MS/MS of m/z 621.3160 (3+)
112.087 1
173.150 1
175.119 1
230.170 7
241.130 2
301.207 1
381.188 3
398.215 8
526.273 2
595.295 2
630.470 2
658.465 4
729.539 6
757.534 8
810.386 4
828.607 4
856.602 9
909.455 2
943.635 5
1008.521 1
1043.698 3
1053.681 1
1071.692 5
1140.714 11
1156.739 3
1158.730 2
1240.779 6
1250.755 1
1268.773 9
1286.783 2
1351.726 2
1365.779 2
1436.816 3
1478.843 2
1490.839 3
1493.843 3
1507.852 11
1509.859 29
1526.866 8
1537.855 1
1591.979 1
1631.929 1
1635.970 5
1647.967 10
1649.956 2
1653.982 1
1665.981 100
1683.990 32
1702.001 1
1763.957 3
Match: [TMT6plex]-AK[TMT6plex]VVSQS[Phospho]QPGS[Phospho]R (secure)
PTMs: a TMT 6/10/11-plex tag on the N-terminus, a TMT 6/10/11-plex tag on K2, phosphorylation on S7 and phosphorylation on S11
Calculated monoisotopic mass: 1860.9266 Da
Matched intensity: 26%
Order not shown by the fragments: S7-S11
Ions assigned:
112.087 1 <imm(R-17)>
173.150 1 <unknown>
175.119 1 <y1>
230.170 7 <whole tag>
241.130 2 <unknown>
301.207 1 <b1>
381.188 3 <unknown>
398.215 8 <y4-98>
526.273 2 <y5-98>
595.295 2 <unknown>
630.470 2 <a2>
658.465 4 <b2>
729.539 6 <a3>
757.534 8 <b3>
810.386 4 <unknown>
828.607 4 <a4>
856.602 9 <b4>
909.455 2 <unknown>
943.635 5 <b5>
1008.521 1 <unknown>
1043.698 3 <a6>
1053.681 1 <b6-18>
1071.692 5 <b6>
1140.714 11 <b7-98>
1156.739 3 <unknown>
1158.730 2 <unknown>
1240.779 6 <unknown>
1250.755 1 <unknown>
1268.773 9 <b8-98>
1286.783 2 <unknown>
1351.726 2 <unknown>
1365.779 2 <unknown>
1436.816 3 <unknown>
1478.843 2 <unknown>
1490.839 3 <unknown>
1493.843 3 <unknown>
1507.852 11 <unknown>
1509.859 29 <unknown>
1526.866 8 <unknown>
1537.855 1 <unknown>
1591.979 1 <unknown>
1631.929 1 <unknown>
1635.970 5 <unknown>
1647.967 10 <unknown>
1649.956 2 <unknown>
1653.982 1 <unknown>
1665.981 100 <unknown>
1683.990 32 <unknown>
1702.001 1 <unknown>
1763.957 3 <unknown>

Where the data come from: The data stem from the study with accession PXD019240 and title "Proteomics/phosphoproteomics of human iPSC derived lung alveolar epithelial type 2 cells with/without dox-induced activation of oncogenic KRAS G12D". organism=Homo sapiens. Experimental condition: strain: iPSC line with NKX2-1 GFP and SFTPC tdTomato reporters; material: iPSC-derived alveolar epithelial type 2 cells; genotype: doxycycline-inducible KRAS G12D in AAVS1; extract: phosphopeptide enrichment; tmt mix: doxycycline vs vehicle. The digestion used trypsin. Which instrument? Q Exactive HF-X. These are deconvoluted peaks, so an ion of higher charge, the precursor included, can appear at its 1+ m/z.